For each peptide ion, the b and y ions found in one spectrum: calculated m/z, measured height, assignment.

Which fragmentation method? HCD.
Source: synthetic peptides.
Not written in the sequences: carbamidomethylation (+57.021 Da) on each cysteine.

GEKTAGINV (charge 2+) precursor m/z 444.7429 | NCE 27
mass:118.09, i:4299, ion:y_1
mass:187.07, i:2400, ion:b_2
mass:232.13, i:7598, ion:y_2
mass:272.64, i:100, ion:b_6 2+
mass:329.18, i:400, ion:b_7 2+
mass:345.21, i:200, ion:y_3
mass:386.20, i:900, ion:b_8 2+
mass:402.23, i:200, ion:y_4
mass:416.21, i:800, ion:b_4
mass:473.27, i:100, ion:y_5
mass:487.25, i:1700, ion:b_5
mass:544.27, i:7002, ion:b_6
mass:574.32, i:200, ion:y_6
mass:657.36, i:10000, ion:b_7
mass:702.41, i:3799, ion:y_7
mass:771.40, i:6001, ion:b_8

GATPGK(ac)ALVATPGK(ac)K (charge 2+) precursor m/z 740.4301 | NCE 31
mass:129.07, i:100, ion:b_2
mass:147.11, i:500, ion:y_1
mass:230.11, i:500, ion:b_3
mass:317.22, i:300, ion:y_2
mass:374.24, i:300, ion:y_3
mass:471.29, i:5698, ion:y_4
mass:548.84, i:200, ion:y_10 2+
mass:554.29, i:100, ion:b_6
mass:572.34, i:2000, ion:y_5
mass:625.88, i:10000, ion:y_12 2+
mass:643.38, i:2800, ion:y_6
mass:676.40, i:1400, ion:y_13 2+
mass:738.41, i:300, ion:b_8
mass:742.45, i:3101, ion:y_7
mass:855.53, i:2600, ion:y_8
mass:926.57, i:3799, ion:y_9
mass:1096.67, i:700, ion:y_10
mass:1153.69, i:1500, ion:y_11
mass:1250.75, i:2000, ion:y_12

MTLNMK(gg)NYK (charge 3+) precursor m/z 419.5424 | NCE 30
mass:147.11, i:5098, ion:y_1
mass:233.10, i:3401, ion:b_2
mass:310.18, i:3201, ion:y_2
mass:399.20, i:1600, ion:y_5 2+
mass:424.22, i:6899, ion:y_3
mass:456.22, i:1500, ion:y_6 2+
mass:460.22, i:1100, ion:b_4
mass:512.77, i:800, ion:y_7 2+
mass:563.29, i:400, ion:y_8 2+
mass:666.36, i:5000, ion:y_4
mass:797.40, i:6001, ion:y_5
mass:911.44, i:10000, ion:y_6

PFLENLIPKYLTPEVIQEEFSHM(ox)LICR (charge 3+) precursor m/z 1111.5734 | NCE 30
mass:175.12, i:1625, ion:y_1
mass:245.13, i:4875, ion:b_2
mass:335.15, i:2500, ion:y_2
mass:358.21, i:3000, ion:b_3
mass:423.21, i:500, ion:y_6 2+
mass:448.23, i:1250, ion:y_3
mass:487.26, i:4624, ion:b_4
mass:561.32, i:1750, ion:y_4
mass:601.30, i:3374, ion:b_5
mass:708.35, i:1125, ion:y_5
mass:714.38, i:10000, ion:b_6
mass:733.33, i:500, ion:y_11 2+
mass:789.87, i:375, ion:y_12 2+
mass:827.47, i:6626, ion:b_7
mass:828.46, i:3999, ion:b_14 2+
mass:845.41, i:1875, ion:y_6
mass:877.99, i:375, ion:b_15 2+
mass:932.44, i:2375, ion:y_7
mass:952.46, i:625, ion:y_15 2+
mass:1002.98, i:375, ion:y_16 2+
mass:1079.51, i:1875, ion:y_8
mass:1208.56, i:1625, ion:y_9
mass:1253.63, i:3999, ion:y_20 2+
mass:1310.17, i:375, ion:y_21 2+
mass:1337.60, i:1500, ion:y_10
mass:1429.81, i:1125, ion:b_12
mass:1465.66, i:1250, ion:y_11

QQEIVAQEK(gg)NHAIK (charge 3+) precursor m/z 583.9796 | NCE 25
mass:147.11, i:1000, ion:y_1
mass:257.12, i:700, ion:b_2
mass:260.20, i:400, ion:y_2
mass:331.23, i:500, ion:y_3
mass:386.17, i:200, ion:b_3
mass:412.74, i:400, ion:y_6 2+
mass:468.29, i:200, ion:y_4
mass:477.26, i:600, ion:y_7 2+
mass:499.25, i:200, ion:b_4
mass:541.29, i:1300, ion:y_8 2+
mass:576.81, i:7900, ion:y_9 2+
mass:582.34, i:600, ion:y_5
mass:626.34, i:10000, ion:y_10 2+
mass:682.89, i:3401, ion:y_11 2+
mass:747.41, i:5601, ion:y_12 2+
mass:802.41, i:300, ion:b_13 2+
mass:811.44, i:500, ion:y_13 2+
mass:824.47, i:500, ion:y_6
mass:953.52, i:500, ion:y_7
mass:1081.57, i:200, ion:y_8
mass:1152.61, i:200, ion:y_9

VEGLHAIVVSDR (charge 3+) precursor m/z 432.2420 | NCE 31
mass:175.12, i:8931, ion:y_1
mass:229.12, i:2620, ion:b_2
mass:268.64, i:714, ion:b_5 2+
mass:286.14, i:357, ion:b_3
mass:304.16, i:1310, ion:b_6 2+
mass:377.18, i:3928, ion:y_3
mass:410.24, i:714, ion:b_8 2+
mass:448.75, i:9521, ion:y_8 2+
mass:476.25, i:5835, ion:y_4
mass:505.29, i:714, ion:y_9 2+
mass:533.80, i:3928, ion:y_10 2+
mass:536.28, i:714, ion:b_5
mass:575.31, i:9165, ion:y_5
mass:598.33, i:5479, ion:y_11 2+
mass:607.32, i:1786, ion:b_6
mass:688.40, i:7617, ion:y_6
mass:720.40, i:1786, ion:b_7
mass:759.44, i:10000, ion:y_7
mass:819.47, i:833, ion:b_8
mass:896.49, i:1310, ion:y_8

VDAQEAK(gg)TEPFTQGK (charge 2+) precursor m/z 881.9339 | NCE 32
mass:147.11, i:300, ion:y_1
mass:204.13, i:2000, ion:y_2
mass:215.10, i:2300, ion:b_2
mass:286.14, i:1300, ion:b_3
mass:332.19, i:1300, ion:y_3
mass:414.20, i:1000, ion:b_4
mass:433.24, i:2500, ion:y_4
mass:543.24, i:900, ion:b_5
mass:575.30, i:300, ion:y_9 2+
mass:580.31, i:600, ion:y_5
mass:610.82, i:200, ion:y_10 2+
mass:614.28, i:600, ion:b_6
mass:677.36, i:10000, ion:y_6
mass:774.89, i:200, ion:y_13 2+
mass:806.40, i:1700, ion:y_7
mass:832.40, i:200, ion:y_14 2+
mass:856.42, i:600, ion:b_7
mass:907.45, i:4700, ion:y_8
mass:957.46, i:200, ion:b_8
mass:1086.51, i:400, ion:b_9
mass:1149.59, i:2500, ion:y_9
mass:1220.63, i:2800, ion:y_10
mass:1349.67, i:1500, ion:y_11

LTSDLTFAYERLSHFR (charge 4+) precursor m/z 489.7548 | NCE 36
mass:175.12, i:3501, ion:y_1
mass:215.14, i:2600, ion:b_2
mass:322.19, i:900, ion:y_2
mass:408.24, i:2000, ion:y_6 2+
mass:417.20, i:1600, ion:b_4
mass:459.25, i:400, ion:y_3
mass:472.76, i:1300, ion:y_7 2+
mass:546.28, i:1300, ion:y_4
mass:554.29, i:5000, ion:y_8 2+
mass:581.29, i:900, ion:y_14 3+
mass:589.81, i:10000, ion:y_9 2+
mass:659.36, i:1100, ion:y_5
mass:663.34, i:9302, ion:y_10 2+
mass:705.87, i:500, ion:b_12 2+
mass:713.86, i:8198, ion:y_11 2+
mass:770.41, i:3301, ion:y_12 2+
mass:827.92, i:3101, ion:y_13 2+
mass:871.44, i:1300, ion:y_14 2+

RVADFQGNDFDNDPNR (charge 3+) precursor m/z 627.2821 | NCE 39
mass:175.12, i:1500, ion:y_1
mass:193.61, i:200, ion:y_3 2+
mass:256.18, i:400, ion:b_2
mass:289.16, i:300, ion:y_2
mass:327.21, i:800, ion:b_3
mass:386.21, i:10000, ion:y_3
mass:442.24, i:8501, ion:b_4
mass:501.24, i:500, ion:y_4
mass:502.23, i:200, ion:b_9 2+
mass:589.31, i:2700, ion:b_5
mass:615.28, i:1700, ion:y_5
mass:717.37, i:1400, ion:b_6
mass:730.31, i:1801, ion:y_6
mass:774.39, i:700, ion:b_7
mass:877.38, i:1000, ion:y_7
mass:888.43, i:300, ion:b_8
mass:992.41, i:400, ion:y_8
mass:1003.46, i:1200, ion:b_9
mass:1106.45, i:100, ion:y_9
mass:1163.47, i:200, ion:y_10

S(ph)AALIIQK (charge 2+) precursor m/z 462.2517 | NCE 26
mass:147.11, i:1500, ion:y_1
mass:239.04, i:700, ion:b_2
mass:275.17, i:1200, ion:y_2
mass:307.72, i:200, ion:y_5 2+
mass:310.08, i:2200, ion:b_3
mass:343.23, i:900, ion:y_6 2+
mass:388.26, i:2900, ion:y_3
mass:423.16, i:400, ion:b_4
mass:501.34, i:4199, ion:y_4
mass:536.25, i:100, ion:b_5
mass:614.42, i:10000, ion:y_5
mass:685.46, i:3701, ion:y_6
mass:756.50, i:800, ion:y_7

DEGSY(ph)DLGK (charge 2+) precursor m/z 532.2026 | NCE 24
mass:147.11, i:200, ion:y_1
mass:204.13, i:700, ion:y_2
mass:245.08, i:4399, ion:b_2
mass:302.10, i:500, ion:b_3
mass:317.22, i:500, ion:y_3
mass:381.66, i:200, ion:y_6 2+
mass:389.13, i:200, ion:b_4
mass:410.17, i:1500, ion:y_7 2+
mass:432.25, i:300, ion:y_4
mass:474.69, i:300, ion:y_8 2+
mass:675.27, i:1200, ion:y_5
mass:747.19, i:200, ion:b_6
mass:762.31, i:1100, ion:y_6
mass:819.33, i:10000, ion:y_7

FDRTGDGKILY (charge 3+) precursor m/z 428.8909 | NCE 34
mass:182.08, i:10000, ion:y_1
mass:210.11, i:200, ion:b_3 2+
mass:260.63, i:200, ion:b_4 2+
mass:263.10, i:600, ion:b_2
mass:295.17, i:4700, ion:y_2
mass:346.65, i:200, ion:b_6 2+
mass:419.20, i:1000, ion:b_3
mass:439.21, i:1200, ion:b_8 2+
mass:495.75, i:3301, ion:b_9 2+
mass:511.79, i:800, ion:y_9 2+
mass:520.25, i:300, ion:b_4
mass:552.30, i:500, ion:b_10 2+
mass:569.30, i:2900, ion:y_10 2+
mass:577.27, i:800, ion:b_5
mass:593.37, i:600, ion:y_5
mass:692.30, i:3201, ion:b_6
mass:708.39, i:100, ion:y_6
mass:749.32, i:2500, ion:b_7
mass:877.42, i:3000, ion:b_8
mass:990.50, i:400, ion:b_9